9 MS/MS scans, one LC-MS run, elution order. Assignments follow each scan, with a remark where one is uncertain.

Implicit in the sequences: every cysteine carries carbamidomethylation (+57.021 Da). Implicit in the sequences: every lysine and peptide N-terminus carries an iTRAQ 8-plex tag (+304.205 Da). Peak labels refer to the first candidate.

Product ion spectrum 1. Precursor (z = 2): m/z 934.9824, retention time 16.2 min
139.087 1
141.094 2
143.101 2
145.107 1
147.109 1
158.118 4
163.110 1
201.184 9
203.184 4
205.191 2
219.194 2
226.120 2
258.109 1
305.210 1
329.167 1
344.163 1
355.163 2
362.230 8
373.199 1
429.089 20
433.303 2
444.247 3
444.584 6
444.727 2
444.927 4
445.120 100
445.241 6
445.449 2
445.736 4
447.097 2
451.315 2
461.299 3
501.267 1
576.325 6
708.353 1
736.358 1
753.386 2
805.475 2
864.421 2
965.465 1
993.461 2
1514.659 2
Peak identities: y1 +K = 451.315 | y4 +PQE = 805.475 | b1 +G = 362.230 | b2 +V = 461.299 | b3 +D = 576.325 | b4 +C = 736.358 | b5 +Q = 864.421 | b6 +E = 993.461 | a2 = 433.303 | a4 = 708.353 | a6 = 965.465 | whole tag = 305.210
Hits:
- GVDCQEAPQEK (very likely)
Elemental formula: C64[13C]14H129N21[15N]2O27S
Measured neutral mass: 1867.950 Da

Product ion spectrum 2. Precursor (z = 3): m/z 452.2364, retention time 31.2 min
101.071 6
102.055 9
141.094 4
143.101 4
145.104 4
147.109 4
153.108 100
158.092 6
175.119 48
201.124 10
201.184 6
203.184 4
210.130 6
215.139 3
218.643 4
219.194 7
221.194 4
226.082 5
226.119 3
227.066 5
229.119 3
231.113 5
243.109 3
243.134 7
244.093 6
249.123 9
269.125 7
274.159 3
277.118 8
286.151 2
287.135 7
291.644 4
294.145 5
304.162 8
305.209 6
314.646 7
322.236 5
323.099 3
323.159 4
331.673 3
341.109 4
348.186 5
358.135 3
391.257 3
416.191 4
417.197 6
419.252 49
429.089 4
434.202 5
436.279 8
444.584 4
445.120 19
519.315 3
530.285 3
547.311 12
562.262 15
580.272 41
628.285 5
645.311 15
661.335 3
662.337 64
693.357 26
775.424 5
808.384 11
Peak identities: y1 +R = 175.119 | y2 +E = 304.162 | y3²⁺ +F = 226.119 | y4 +E = 580.272 | y5 +L = 693.357 | y6 +D = 808.384 | b1 +N = 419.252 | b2 +Q = 547.311 | b3 +D = 662.337 | b4 +L = 775.424 | y1-NH3 = 158.092 | y2-H2O = 286.151 | y2-NH3 = 287.135 | y3-NH3 = 434.202 | y4-H2O = 562.262 | b2-NH3 = 530.285 | b3-NH3 = 645.311 | a1 = 391.257 | a2 = 519.315 | int(DL-CO) = 201.124 | int(LE-CO) = 215.139 | int(DL) = 229.119 | int(LE) = 243.134 | int(QD) = 244.093 | int(EF-CO) = 249.123 | int(EF) = 277.118 | imm Q = 101.071 | imm E = 102.055 | whole tag = 305.209
Hits:
- NQDLEFER (near certain)
Elemental formula: C51[13C]7H91N16[15N]O20
Measured neutral mass: 1353.687 Da

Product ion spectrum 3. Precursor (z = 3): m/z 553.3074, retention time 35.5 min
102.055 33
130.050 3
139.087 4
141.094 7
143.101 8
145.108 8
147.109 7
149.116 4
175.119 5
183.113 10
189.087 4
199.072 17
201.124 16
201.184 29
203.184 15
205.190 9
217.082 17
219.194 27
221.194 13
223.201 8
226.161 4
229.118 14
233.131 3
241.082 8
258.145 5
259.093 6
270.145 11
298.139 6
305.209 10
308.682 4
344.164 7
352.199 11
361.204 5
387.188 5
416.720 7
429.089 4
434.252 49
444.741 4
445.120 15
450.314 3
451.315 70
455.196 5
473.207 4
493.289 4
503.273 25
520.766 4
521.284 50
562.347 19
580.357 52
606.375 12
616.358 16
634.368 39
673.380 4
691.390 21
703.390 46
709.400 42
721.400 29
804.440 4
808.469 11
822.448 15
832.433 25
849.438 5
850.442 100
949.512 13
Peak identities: y1 +K = 451.315 | y1²⁺ = 226.161 | y2 +E = 580.357 | y3 +E = 709.400 | y4 +V = 808.469 | b1 +E = 434.252 | b2 +S = 521.284 | b3 +L = 634.368 | b4 +S = 721.400 | b5 +E = 850.442 | b6 +V = 949.512 | y2-H2O = 562.347 | y3-H2O = 691.390 | b2-H2O = 503.273 | b3-H2O = 616.358 | b4-H2O = 703.390 | b5-H2O = 832.433 | a2 = 493.289 | a3 = 606.375 | a5 = 822.448 | int(SL-H2O) = 183.113 | int(SE-CO) = 189.087 | int(SE-H2O) = 199.072 | int(SL) = 201.124 | int(SE) = 217.082 | int(EV) = 229.118 | int(EE-H2O) = 241.082 | int(EE) = 259.093 | imm E = 102.055 | whole tag = 305.209
Hits:
- ESLSEVEEK (near certain)
Elemental formula: C57[13C]14H120N16[15N]2O26
Measured neutral mass: 1656.900 Da

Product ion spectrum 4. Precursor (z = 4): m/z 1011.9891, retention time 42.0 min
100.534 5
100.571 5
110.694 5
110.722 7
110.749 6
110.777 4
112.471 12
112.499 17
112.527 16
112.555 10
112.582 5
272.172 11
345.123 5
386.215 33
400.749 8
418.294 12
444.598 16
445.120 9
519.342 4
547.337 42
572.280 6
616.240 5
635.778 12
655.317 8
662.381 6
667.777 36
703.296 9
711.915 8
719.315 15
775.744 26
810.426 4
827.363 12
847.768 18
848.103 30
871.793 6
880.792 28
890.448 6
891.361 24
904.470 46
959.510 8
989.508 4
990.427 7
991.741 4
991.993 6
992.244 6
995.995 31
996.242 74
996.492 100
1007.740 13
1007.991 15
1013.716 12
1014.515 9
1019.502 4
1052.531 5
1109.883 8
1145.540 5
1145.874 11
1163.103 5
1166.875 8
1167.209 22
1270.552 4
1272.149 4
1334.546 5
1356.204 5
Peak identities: y2 +PR = 272.172 | y3 +N = 386.215 | y5 +AD = 572.280 | y6 +M[Oxidation] = 719.315 | y8 +GD = 891.361 | y9 +V = 990.427 | y12 +PSC = 1334.546 | y12²⁺ = 667.777 | y13²⁺ +A = 703.296 | y31³⁺ = 1166.875 | b1 +L = 418.294 | b2 +E = 547.337 | b4²⁺ +PR = 400.749 | b9²⁺ = 662.381 | b10²⁺ +V = 711.915 | b17²⁺ = 1163.103 | b17³⁺ = 775.744 | b19³⁺ +SE = 847.768 | b20³⁺ +V = 880.792 | b21²⁺ +A = 1356.204 | b21³⁺ = 904.470 | y6-CH4SO = 655.317 | y8-CH4SO = 827.363 | y12-CH4SO = 1270.552 | y12-CH4SO²⁺ = 635.778 | a2 = 519.342 | parent-CH4SO⁴⁺ = 995.995 | parent-NH3⁴⁺ = 1007.740 | int(PSC) = 345.123 | int(PSCVGD) = 616.240 | b19³⁺ isotope = 848.103 | parent-CH4SO⁴⁺ isotope = 996.242 | parent-CH4SO⁴⁺ 2nd isotope = 996.492 | parent-NH3⁴⁺ isotope = 1007.991 | y31³⁺ isotope = 1167.209
Hits:
- LEPRPPVTEVPYRNQEDSEVAPSCVGDM[Oxidation]ADNPR (very likely)
Elemental formula: C163[13C]7H270N49[15N]O60S2
Measured neutral mass: 4043.927 Da

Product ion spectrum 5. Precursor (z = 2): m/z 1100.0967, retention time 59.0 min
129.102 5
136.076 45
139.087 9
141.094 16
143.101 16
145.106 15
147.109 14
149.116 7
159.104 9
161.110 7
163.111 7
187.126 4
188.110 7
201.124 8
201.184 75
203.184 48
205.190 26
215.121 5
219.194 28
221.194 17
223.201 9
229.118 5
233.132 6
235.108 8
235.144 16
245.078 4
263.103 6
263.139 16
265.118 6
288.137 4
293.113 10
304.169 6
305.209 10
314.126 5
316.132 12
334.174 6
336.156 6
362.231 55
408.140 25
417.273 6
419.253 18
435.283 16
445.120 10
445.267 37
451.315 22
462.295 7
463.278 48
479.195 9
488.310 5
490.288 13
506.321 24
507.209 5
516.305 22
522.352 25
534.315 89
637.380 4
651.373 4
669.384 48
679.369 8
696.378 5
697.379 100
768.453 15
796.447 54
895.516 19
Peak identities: y1 +K = 451.315 | y2 +A = 522.352 | y3 +D = 637.380 | b1 +G = 362.231 | b2 +T = 463.278 | b3 +A = 534.315 | b4 +Y = 697.379 | b5 +V = 796.447 | b6 +V = 895.516 | b2-H2O = 445.267 | b3-H2O = 516.305 | b4-H2O = 679.369 | a2 = 435.283 | a3 = 506.321 | a4 = 669.384 | a5 = 768.453 | int(DI-CO) = 201.124 | int(DI) = 229.118 | int(AY) = 235.108 | int(YV-CO) = 235.144 | int(ED) = 245.078 | int(FD) = 263.103 | int(YV) = 263.139 | int(YE-CO) = 265.118 | int(YE) = 293.113 | int(AYV) = 334.174 | int(TAY) = 336.156 | int(YED) = 408.140 | int(VYED) = 507.209 | imm Y = 136.076 | whole tag = 305.209
Hits:
- GTAYVVYEDIFDAK (near certain)
Elemental formula: C88[13C]14H155N21[15N]2O30
Measured neutral mass: 2198.179 Da

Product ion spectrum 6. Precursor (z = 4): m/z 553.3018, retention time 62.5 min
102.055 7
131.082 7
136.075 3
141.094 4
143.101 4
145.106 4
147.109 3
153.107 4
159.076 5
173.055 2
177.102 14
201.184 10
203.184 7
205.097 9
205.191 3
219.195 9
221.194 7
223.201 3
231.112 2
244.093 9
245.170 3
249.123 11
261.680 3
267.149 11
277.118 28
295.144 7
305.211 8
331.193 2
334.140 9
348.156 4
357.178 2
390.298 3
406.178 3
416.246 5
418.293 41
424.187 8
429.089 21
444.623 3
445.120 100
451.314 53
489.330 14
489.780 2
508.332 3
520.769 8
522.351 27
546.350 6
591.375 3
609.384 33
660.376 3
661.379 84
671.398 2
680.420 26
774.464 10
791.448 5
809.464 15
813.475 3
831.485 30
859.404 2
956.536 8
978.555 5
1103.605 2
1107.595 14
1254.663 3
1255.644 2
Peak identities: y1 +K = 451.314 | y2 +A = 522.351 | y2²⁺ = 261.680 | y3 +S = 609.384 | y4 +A = 680.420 | y5 +E = 809.464 | y6 +F = 956.536 | y7 +F = 1103.605 | b1 +L = 418.293 | b2 +A = 489.330 | b3 +G = 546.350 | b4 +D = 661.379 | b5 +L = 774.464 | b6 +G = 831.485 | b7 +F = 978.555 | b8 +E = 1107.595 | b9 +F = 1254.663 | y3-H2O = 591.375 | y5-H2O = 791.448 | b6-H2O = 813.475 | a1 = 390.298 | int(AS-CO) = 131.082 | int(AS) = 159.076 | int(GD) = 173.055 | int(GF-CO) = 177.102 | int(GF) = 205.097 | int(AGD) = 244.093 | int(FE-CO) = 249.123 | int(FF-CO) = 267.149 | int(FE) = 277.118 | int(FF) = 295.144 | int(GFE) = 334.140 | int(FEA) = 348.156 | int(AGDL) = 357.178 | int(FEF-H2O) = 406.178 | int(FEF) = 424.187 | imm E = 102.055 | whole tag = 305.211
Hits:
- LAGDLGFEFFEASAK (near certain)
Elemental formula: C89[13C]14H156N22[15N]2O29
Measured neutral mass: 2209.178 Da

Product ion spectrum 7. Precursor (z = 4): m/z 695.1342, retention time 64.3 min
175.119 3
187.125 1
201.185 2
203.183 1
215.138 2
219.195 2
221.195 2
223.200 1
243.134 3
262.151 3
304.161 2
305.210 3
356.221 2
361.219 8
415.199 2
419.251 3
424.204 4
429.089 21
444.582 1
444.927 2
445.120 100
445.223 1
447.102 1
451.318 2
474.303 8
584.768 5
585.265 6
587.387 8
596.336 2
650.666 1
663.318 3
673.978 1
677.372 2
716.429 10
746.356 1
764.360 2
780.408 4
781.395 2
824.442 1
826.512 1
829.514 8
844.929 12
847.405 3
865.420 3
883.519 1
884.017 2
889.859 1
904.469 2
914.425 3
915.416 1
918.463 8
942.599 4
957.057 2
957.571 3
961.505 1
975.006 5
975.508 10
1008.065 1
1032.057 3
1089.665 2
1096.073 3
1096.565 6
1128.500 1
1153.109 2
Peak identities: y1 +R = 175.119 | y2 +S = 262.151 | y3 +V = 361.219 | y4 +L = 474.303 | y5 +L = 587.387 | y6 +E = 716.429 | y7 +L = 829.514 | y8 +L = 942.599 | y9 +F = 1089.665 | y12²⁺ +DKE = 883.519 | y13²⁺ +F = 957.057 | b1 +N = 419.251 | b3 +ED = 663.318 | b5 +TT = 865.420 | b8²⁺ +FDK = 780.408 | b9²⁺ +E = 844.929 | b10²⁺ +F = 918.463 | b11²⁺ +L = 975.006 | b13²⁺ +LE = 1096.073 | b4-H2O = 746.356 | b5-H2O = 847.405 | int(LLE) = 356.221 | int(DKE) = 677.372 | int(FDKE) = 824.442 | whole tag = 305.210 | y12²⁺ isotope = 884.017 | y13²⁺ isotope = 957.571 | b11²⁺ isotope = 975.508 | b13²⁺ isotope = 1096.565
Hits:
- NEDTTFDKEFLLELLVSR (near certain)
Elemental formula: C111[13C]14H201N29[15N]2O39
Measured neutral mass: 2776.508 Da

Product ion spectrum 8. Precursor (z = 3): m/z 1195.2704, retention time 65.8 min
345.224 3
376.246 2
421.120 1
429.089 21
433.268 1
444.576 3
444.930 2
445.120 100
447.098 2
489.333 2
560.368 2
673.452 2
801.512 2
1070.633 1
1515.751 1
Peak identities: y3 +GIR = 345.224 | b1 +A = 376.246 | b2 +L = 489.333 | b3 +A = 560.368 | b4 +L = 673.452 | b6 +GA = 801.512
Hits:
- ALALGASTVM[Oxidation]M[Oxidation]GSLLAATTEAPGEYFFSDGIR (toss-up)
Measured neutral mass: 3582.789 Da

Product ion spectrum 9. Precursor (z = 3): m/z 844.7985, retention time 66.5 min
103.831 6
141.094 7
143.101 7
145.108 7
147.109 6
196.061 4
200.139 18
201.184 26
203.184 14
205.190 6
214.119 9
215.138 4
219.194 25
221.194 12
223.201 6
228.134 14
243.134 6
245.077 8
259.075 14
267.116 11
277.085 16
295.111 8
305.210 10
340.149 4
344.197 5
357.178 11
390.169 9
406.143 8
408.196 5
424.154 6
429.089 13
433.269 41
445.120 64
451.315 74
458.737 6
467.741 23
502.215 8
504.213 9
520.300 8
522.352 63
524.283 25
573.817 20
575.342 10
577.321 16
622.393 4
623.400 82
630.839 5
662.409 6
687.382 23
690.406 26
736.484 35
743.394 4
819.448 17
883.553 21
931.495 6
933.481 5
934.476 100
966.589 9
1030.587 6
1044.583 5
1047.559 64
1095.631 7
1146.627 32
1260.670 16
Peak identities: y1 +K = 451.315 | y2 +A = 522.352 | y3 +T = 623.400 | y4 +L = 736.484 | y5 +F = 883.553 | y6 +M[Oxidation] = 1030.587 | b1 +Q = 433.269 | b2 +S = 520.300 | b3 +G = 577.321 | b4 +I = 690.406 | b5 +E = 819.448 | b6 +D = 934.476 | b7 +L = 1047.559 | b8 +V = 1146.627 | b9 +N = 1260.670 | y6-CH4SO = 966.589 | y7-CH4SO = 1095.631 | a4 = 662.409 | int(NI-CO) = 200.139 | int(VN) = 214.119 | int(LT) = 215.138 | int(NI) = 228.134 | int(IE) = 243.134 | int(ED) = 245.077 | int(EM[Oxidation]-H2O) = 259.075 | int(M[Oxidation]F-CO) = 267.116 | int(EM[Oxidation]) = 277.085 | int(M[Oxidation]F) = 295.111 | int(NIE) = 357.178 | int(IEM[Oxidation]) = 390.169 | int(EM[Oxidation]F-H2O) = 406.143 | int(M[Oxidation]FL) = 408.196 | int(EM[Oxidation]F) = 424.154 | int(NIEM[Oxidation]) = 504.213 | whole tag = 305.210
Hits:
- QSGIEDLVNIEM[Oxidation]FLTAK (near certain)
Elemental formula: C98[13C]14H186N26[15N]2O35S
Measured neutral mass: 2531.374 Da

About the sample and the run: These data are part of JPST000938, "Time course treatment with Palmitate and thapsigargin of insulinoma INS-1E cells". Species: Rattus rattus. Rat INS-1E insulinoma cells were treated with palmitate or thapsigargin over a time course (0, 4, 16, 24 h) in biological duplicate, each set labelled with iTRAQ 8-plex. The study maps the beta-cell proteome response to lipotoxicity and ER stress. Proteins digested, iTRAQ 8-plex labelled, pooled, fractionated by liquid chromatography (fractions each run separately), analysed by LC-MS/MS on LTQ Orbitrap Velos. The sample: material: INS-1E insulinoma cells; strain: INS-1E. The digesting enzyme was trypsin. The instrument in this experiment was LTQ Orbitrap Velos; ions were fragmented by HCD.